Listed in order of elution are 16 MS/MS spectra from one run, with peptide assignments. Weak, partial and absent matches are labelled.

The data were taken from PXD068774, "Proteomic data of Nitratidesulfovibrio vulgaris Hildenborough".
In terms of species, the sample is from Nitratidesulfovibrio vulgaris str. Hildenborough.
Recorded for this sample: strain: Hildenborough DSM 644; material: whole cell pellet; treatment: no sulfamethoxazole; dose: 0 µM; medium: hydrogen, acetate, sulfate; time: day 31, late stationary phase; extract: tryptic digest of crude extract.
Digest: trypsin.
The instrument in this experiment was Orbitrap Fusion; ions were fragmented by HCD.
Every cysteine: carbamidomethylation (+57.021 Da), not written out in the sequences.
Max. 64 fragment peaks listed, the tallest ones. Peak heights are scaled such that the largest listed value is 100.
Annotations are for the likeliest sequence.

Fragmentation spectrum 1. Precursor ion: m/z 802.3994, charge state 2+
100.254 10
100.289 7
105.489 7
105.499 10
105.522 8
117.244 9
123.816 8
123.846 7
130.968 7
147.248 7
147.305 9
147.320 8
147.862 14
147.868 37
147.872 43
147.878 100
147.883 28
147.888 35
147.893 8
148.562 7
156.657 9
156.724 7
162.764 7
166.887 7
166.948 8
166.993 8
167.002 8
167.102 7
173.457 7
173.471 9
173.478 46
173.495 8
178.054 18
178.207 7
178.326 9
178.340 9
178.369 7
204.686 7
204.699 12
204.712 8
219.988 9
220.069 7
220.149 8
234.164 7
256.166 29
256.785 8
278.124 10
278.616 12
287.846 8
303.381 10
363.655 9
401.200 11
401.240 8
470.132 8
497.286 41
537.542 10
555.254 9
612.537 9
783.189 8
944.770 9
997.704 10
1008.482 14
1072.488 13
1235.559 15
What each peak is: y5 (497.286) | b3 (256.166) | y11 (1235.559) | y10-CH4SO (1008.482) | y10 (1072.488)
Possible sequences:
1. AALIYGQM(ox)NEPPGAR (prob. 90%)
Monoisotopic mass: 1602.7824 Da
Share of listed intensity explained: 13%
Bonds covered: 4 of 14
From protein: ATP synthase subunit beta (atpD, Q72E04)

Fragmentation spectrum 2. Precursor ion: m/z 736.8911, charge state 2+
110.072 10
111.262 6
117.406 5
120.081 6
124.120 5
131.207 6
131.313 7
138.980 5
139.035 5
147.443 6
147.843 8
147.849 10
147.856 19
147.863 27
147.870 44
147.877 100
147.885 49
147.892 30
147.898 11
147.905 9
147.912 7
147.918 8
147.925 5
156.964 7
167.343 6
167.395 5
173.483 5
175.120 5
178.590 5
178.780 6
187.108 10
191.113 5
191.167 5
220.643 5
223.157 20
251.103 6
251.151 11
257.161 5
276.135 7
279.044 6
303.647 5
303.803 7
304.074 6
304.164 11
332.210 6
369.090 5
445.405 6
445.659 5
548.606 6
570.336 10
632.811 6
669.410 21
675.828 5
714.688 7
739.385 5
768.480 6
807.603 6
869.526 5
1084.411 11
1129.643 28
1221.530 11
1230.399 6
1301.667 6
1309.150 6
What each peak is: y11 (1129.643) | y7 (669.410) | a2 (187.108) | y6 (570.336) | y8 (768.480) | y1 (175.120) | y9 (869.526)
Possible sequences:
1. DVEPYTVVAGVPAR (prob. 90%)
Monoisotopic mass: 1471.7671 Da
Share of listed intensity explained: 12%
Bonds covered: 6 of 13
From protein: Acetyltransferase, CysE/LacA/LpxA/NodL family (DVU_0340, Q72F74)

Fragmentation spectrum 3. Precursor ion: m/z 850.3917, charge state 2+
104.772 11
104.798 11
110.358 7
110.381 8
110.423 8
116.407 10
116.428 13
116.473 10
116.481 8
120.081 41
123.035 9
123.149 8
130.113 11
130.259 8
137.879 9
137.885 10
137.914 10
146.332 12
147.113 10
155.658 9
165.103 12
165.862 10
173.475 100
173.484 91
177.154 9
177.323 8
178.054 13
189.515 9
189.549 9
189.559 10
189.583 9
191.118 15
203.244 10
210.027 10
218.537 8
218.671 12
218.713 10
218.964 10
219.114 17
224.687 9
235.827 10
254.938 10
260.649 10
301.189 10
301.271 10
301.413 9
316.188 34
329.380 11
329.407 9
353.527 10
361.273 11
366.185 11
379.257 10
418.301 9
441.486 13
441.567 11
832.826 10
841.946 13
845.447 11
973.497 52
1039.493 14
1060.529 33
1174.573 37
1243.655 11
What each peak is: y10 (973.497) | F immonium (120.081) | y12 (1174.573) | y11 (1060.529) | b2 (219.114) | a2 (191.118) | b3 (366.185) | y8 (845.447) | y1 (147.113)
Possible sequences:
1. AFFCNSGAEANEAAIK (prob. 90%)
Monoisotopic mass: 1698.7672 Da
Share of listed intensity explained: 23%
Bonds covered: 7 of 15
From protein: Acetylornithine aminotransferase (argD, Q729K3)

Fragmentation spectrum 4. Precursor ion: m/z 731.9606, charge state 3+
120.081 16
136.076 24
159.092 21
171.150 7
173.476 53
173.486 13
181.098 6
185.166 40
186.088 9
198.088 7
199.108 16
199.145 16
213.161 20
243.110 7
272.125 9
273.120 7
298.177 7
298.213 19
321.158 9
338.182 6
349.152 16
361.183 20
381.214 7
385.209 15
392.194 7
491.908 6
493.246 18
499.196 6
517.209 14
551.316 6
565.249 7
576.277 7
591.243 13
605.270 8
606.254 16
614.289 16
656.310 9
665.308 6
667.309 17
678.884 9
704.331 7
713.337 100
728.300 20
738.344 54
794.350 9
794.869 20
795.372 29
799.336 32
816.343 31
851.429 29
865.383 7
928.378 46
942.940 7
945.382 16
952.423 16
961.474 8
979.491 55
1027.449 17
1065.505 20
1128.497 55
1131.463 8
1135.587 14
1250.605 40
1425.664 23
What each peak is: y6 (816.343) | Y immonium (136.076) | W immonium (159.092) | y4 (493.246) | b5 (606.254) | y7 (945.382) | b3 (349.152) | y5 (656.310) | a3 (321.158) | y8 (1131.463)
Possible sequences:
1. AYNQEPEACWECYSCVK (prob. 90%)
Monoisotopic mass: 2192.8602 Da
Share of listed intensity explained: 14%
Bonds covered: 7 of 16
From protein: Adenylylsulphate reductase, beta subunit (aprB, Q72DT3)
Probably co-isolated: ASGGFNAYPTVTVEAHDDEGR (3+, m/z 731.67): b4 (273.120) | y3 (361.183) | y5 (591.243) | b7 (605.270) | y6 (728.300) | y7 (799.336) | b9 (865.383) | y8 (928.378) | y9 (1027.449) | b11 (1065.505) | y10 (1128.497) | y13 (1425.664)

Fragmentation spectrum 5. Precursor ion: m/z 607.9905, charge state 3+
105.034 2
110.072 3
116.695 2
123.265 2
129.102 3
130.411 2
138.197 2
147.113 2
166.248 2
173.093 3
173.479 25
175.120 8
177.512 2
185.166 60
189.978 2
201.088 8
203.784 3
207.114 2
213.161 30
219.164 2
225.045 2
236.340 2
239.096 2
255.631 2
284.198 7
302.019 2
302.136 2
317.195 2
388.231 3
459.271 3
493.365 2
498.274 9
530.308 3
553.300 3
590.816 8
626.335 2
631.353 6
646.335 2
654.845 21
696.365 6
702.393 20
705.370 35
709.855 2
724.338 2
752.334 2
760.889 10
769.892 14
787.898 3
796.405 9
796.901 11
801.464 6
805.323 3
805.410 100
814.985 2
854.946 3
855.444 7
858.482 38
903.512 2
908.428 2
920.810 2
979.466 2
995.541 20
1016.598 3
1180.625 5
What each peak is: y18(2+) (805.410) | a2 (185.166) | y10 (858.482) | y16(2+) (705.370) | b2 (213.161) | y15(2+) (654.845) | y11 (995.541) | y8 (702.393) | y17(2+) (769.892) | y18-NH3(2+) (796.901) | y17-H2O(2+) (760.889) | y18-H2O(2+) (796.405) | y11(2+) (498.274) | y1 (175.120) | y13(2+) (590.816) | int AE (201.088) | b3 (284.198) | y16-H2O(2+) (696.365) | y7 (631.353) | y9 (801.464) | y13 (1180.625) | H immonium (110.072) | y19(2+) (854.946) | int AT (173.093) | b6-H2O (553.300) | y4 (388.231) | y6 (530.308) | y5 (459.271) | y15-NH3(2+) (646.335) | int AET (302.136) | y14(2+) (626.335) | y3 (317.195)
Possible sequences:
1. LVAETGAGQHGVATAAAAAR (prob. 99%)
Monoisotopic mass: 1820.9493 Da
Share of listed intensity explained: 83%
Bonds covered: 17 of 19
From protein: Tryptophan synthase beta chain (trpB-2, Q72EU8)

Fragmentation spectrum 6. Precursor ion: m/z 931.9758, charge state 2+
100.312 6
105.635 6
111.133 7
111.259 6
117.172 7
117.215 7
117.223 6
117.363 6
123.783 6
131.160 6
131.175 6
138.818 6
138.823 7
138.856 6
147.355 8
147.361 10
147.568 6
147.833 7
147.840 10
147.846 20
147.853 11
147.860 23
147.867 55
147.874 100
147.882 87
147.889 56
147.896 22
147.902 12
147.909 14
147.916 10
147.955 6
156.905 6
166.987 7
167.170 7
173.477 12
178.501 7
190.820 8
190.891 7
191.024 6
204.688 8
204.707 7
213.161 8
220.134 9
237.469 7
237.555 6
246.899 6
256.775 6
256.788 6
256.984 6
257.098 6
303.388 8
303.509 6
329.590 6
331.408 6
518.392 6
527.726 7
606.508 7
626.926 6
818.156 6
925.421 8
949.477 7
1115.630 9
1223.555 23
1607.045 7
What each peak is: y11 (1223.555) | b2 (213.161) | y8 (925.421)
Possible sequences:
1. VLLLNSPSNPTGACYTR (prob. 60%)

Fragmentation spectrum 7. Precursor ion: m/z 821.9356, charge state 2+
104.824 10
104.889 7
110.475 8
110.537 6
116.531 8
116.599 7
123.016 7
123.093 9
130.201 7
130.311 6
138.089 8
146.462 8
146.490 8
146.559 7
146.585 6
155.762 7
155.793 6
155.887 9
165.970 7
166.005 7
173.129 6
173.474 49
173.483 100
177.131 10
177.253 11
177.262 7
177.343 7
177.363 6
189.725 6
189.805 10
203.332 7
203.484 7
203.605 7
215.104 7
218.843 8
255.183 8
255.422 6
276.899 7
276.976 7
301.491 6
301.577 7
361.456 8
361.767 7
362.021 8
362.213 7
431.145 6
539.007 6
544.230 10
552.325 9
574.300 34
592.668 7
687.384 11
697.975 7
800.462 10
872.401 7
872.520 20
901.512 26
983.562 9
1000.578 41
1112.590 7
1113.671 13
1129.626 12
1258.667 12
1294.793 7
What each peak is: y11 (1000.578) | y7 (574.300) | y10 (901.512) | y12 (1113.671) | y8 (687.384) | y9 (800.462) | y11-NH3 (983.562) | b2 (215.104) | int DEGE (431.145)
Possible sequences:
1. VDEGEIVTILGANGAGK (prob. 90%)
Monoisotopic mass: 1641.8574 Da
Share of listed intensity explained: 22%
Bonds covered: 7 of 16
From protein: Branched-chain amino acid ABC transporter, ATP-binding protein (DVU_0716, Q72E63)

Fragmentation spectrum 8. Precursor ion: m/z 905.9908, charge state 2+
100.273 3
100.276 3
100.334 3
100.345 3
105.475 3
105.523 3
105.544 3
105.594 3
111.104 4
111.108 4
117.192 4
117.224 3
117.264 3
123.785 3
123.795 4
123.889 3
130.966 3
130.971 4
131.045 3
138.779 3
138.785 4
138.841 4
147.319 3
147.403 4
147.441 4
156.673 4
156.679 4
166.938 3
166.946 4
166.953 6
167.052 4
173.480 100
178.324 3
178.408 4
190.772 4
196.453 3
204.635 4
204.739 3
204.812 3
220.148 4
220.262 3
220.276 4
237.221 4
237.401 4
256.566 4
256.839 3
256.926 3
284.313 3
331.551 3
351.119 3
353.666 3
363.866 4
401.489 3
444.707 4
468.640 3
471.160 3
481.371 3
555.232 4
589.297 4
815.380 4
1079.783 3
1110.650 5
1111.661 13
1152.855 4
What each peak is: y12 (1110.650) | y7 (589.297)
Possible sequences:
1. ALADACVPVLVLGPSGSGK (prob. 60%)

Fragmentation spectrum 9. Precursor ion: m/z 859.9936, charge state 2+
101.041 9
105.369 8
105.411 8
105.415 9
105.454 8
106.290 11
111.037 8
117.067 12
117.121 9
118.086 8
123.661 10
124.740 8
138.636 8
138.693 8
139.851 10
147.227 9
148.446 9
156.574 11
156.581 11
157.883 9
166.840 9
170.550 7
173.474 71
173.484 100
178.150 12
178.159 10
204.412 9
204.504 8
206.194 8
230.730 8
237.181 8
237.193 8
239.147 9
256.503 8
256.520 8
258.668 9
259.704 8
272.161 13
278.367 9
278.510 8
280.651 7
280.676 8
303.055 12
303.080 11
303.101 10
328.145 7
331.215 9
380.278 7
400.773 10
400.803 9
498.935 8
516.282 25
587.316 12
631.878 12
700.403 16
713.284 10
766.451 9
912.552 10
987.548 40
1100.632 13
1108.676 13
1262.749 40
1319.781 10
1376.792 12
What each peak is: y14 (1262.749) | y6 (516.282) | y8 (700.403) | y12 (1108.676) | b3 (272.161) | y14(2+) (631.878) | y16 (1376.792) | y7 (587.316) | y15 (1319.781) | y10 (912.552)
Possible sequences:
1. SAIAGGPGPVLVLAGPGTGK (prob. 90%)
Monoisotopic mass: 1717.9727 Da
Share of listed intensity explained: 20%
Bonds covered: 9 of 19
From protein: DNA 3'-5' helicase (DVU_0453, Q72EW5)

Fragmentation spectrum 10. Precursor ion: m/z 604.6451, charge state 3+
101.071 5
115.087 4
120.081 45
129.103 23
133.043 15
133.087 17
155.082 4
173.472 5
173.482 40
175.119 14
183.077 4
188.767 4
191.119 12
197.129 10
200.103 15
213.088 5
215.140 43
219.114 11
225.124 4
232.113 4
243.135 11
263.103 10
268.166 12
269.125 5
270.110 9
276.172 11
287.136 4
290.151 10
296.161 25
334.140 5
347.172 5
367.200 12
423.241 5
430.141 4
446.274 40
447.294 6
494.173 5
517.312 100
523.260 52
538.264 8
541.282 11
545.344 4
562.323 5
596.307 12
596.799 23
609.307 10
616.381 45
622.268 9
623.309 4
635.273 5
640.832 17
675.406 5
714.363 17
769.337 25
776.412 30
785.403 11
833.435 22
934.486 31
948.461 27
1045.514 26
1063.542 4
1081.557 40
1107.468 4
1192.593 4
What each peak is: F immonium (120.081) | a2 (215.140) | y10 (1081.557) | y9 (934.486) | b3-H2O (296.161) | y11-NH3(2+) (596.799) | y1-H2O (129.103) | y16-NH3(2+) (833.435) | y12(2+) (640.832) | y13(2+) (714.363) | y11-H2O(2+) (596.307) | b4-H2O (367.200) | y10(2+) (541.282) | y15(2+) (785.403) | b2 (243.135) | int AAF (290.151) | y4 (447.294) | int FAQ (347.172) | y6 (675.406) | y5 (562.323) | Q immonium (101.071) | y11-NH3 (1192.593) | b2-H2O (225.124) | y10-H2O (1063.542)
Possible sequences:
1. ELAAFAQFGSDLDKATK (prob. 99%)
Monoisotopic mass: 1810.9101 Da
Share of listed intensity explained: 38%
Bonds covered: 8 of 16
From protein: ATP synthase subunit alpha (atpA, Q72E02)

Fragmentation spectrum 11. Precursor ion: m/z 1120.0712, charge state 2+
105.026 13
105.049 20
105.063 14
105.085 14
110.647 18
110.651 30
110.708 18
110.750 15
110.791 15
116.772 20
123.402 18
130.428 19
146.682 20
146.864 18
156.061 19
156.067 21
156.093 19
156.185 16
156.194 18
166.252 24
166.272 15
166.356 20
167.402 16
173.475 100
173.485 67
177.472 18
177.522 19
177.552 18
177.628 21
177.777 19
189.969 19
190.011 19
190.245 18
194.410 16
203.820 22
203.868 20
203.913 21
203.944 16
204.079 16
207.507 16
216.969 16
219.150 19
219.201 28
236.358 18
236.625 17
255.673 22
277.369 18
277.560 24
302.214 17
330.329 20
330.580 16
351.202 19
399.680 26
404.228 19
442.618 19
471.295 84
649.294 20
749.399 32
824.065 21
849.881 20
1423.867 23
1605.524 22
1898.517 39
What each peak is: y4 (471.295) | b8 (749.399)
Possible sequences:
1. ALLAADGHVTSVGDEGGFAPNLK (prob. 60%)

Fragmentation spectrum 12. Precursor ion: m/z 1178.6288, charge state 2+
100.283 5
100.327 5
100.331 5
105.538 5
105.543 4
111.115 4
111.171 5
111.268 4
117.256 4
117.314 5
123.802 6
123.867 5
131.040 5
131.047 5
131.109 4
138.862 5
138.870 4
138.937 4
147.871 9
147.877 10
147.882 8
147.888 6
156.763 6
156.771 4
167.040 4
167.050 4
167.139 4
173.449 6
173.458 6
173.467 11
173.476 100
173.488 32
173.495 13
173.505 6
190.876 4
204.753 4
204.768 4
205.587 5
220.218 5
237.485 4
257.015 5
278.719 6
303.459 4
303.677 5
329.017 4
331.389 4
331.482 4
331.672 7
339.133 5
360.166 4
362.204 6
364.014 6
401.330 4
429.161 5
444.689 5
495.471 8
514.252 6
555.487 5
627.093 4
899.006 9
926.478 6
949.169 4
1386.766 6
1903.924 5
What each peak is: y18(2+) (899.006) | y14 (1386.766) | y4 (362.204) | b4-H2O (429.161)
Possible sequences:
1. EETSLPITVVDDPLSTVVVGTGK (prob. 60%)

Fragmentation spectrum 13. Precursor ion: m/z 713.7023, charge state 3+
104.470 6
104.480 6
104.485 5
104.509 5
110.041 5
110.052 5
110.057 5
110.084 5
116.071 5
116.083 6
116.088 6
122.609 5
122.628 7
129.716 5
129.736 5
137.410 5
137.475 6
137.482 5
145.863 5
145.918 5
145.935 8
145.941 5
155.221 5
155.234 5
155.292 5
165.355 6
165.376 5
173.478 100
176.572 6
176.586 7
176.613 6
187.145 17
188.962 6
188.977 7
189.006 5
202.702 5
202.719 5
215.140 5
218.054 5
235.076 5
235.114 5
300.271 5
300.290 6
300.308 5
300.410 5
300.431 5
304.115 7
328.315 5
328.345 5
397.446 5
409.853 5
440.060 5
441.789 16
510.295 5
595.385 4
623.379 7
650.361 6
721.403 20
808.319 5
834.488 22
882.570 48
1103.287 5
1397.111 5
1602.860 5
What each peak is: y7 (834.488) | y6 (721.403) | b3 (304.115) | y5 (650.361)
Possible sequences:
1. TSDIAGDGTTTATILAQAIYR (prob. 60%)

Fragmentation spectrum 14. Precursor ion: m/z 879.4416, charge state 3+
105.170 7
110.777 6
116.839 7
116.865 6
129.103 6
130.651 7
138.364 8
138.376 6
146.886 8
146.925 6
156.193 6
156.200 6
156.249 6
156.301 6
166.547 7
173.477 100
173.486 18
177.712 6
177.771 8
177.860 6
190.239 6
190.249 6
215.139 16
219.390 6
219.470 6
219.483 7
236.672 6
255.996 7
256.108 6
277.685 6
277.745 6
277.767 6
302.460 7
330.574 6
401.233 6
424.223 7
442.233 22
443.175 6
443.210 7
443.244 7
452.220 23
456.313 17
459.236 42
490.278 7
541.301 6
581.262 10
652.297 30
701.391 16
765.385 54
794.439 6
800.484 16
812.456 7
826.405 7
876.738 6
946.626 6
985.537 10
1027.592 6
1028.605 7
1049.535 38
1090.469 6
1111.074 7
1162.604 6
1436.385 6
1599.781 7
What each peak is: y7 (765.385) | y10 (1049.535) | y6 (652.297) | y4 (452.220) | b4 (442.233) | a2 (215.139) | y7-CH4SO (701.391) | y10-CH4SO (985.537) | y5 (581.262) | b4-H2O (424.223) | b8 (812.456) | b8-H2O (794.439) | b5 (541.301) | y1-H2O (129.103)
Possible sequences:
1. EIAQVGTISANSDSTIGNIIAEAM(ox)SK (prob. 90%)
Monoisotopic mass: 2635.3011 Da
Share of listed intensity explained: 34%
Bonds covered: 8 of 25
From protein: Chaperonin GroEL (groEL, Q72AL6)

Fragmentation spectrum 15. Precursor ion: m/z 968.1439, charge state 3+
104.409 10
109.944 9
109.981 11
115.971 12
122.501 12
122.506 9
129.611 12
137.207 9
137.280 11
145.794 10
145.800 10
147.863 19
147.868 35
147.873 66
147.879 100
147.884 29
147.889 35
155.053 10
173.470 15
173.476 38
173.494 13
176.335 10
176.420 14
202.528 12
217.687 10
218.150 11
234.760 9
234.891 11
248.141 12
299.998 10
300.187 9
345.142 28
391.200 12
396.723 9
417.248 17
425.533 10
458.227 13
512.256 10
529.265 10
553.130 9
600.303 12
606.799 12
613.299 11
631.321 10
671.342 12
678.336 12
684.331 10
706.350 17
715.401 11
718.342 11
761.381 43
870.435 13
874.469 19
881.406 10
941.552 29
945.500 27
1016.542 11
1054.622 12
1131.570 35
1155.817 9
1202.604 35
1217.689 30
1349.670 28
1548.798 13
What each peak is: y7 (761.381) | y12 (1202.604) | y11 (1131.570) | b4 (345.142) | y13 (1349.670) | y9 (945.500) | y8 (874.469) | y4 (417.248) | b10 (870.435) | b5 (458.227) | b7 (600.303) | b8 (671.342) | y10 (1016.542) | y2 (218.150) | b6 (529.265)
Possible sequences:
1. SDAALAAAQAAEAAAAGAAFADAALNTEAQAK (prob. 90%)
Monoisotopic mass: 2901.4104 Da
Share of listed intensity explained: 28%
Bonds covered: 15 of 31
From protein: UPF0324 membrane protein DVU_2133 (DVU_2133, Q72A64)

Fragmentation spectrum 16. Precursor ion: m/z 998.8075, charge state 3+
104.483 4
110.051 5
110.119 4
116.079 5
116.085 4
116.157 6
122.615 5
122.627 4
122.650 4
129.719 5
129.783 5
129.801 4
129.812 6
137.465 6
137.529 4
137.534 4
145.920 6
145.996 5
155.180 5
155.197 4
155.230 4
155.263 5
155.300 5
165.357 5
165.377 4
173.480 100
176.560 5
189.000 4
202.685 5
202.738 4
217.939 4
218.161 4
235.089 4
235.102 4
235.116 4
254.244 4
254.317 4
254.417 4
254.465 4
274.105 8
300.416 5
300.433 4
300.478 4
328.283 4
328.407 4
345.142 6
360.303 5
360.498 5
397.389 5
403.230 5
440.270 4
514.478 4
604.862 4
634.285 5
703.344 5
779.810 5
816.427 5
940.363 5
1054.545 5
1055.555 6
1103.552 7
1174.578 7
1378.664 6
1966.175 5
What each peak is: b3 (274.105) | y12 (1174.578) | y11 (1103.552) | y14 (1378.664) | b4 (345.142) | y8 (816.427) | y4 (403.230) | b7 (634.285) | y7 (703.344)
Possible sequences:
1. SDAAFAAAQVAEAAAAEAGFADTALNDAAQGK (prob. 90%)
Monoisotopic mass: 2993.4003 Da
Share of listed intensity explained: 13%
Bonds covered: 9 of 31
From protein: UPF0324 membrane protein DVU_0943 (DVU_0943, Q72DI6)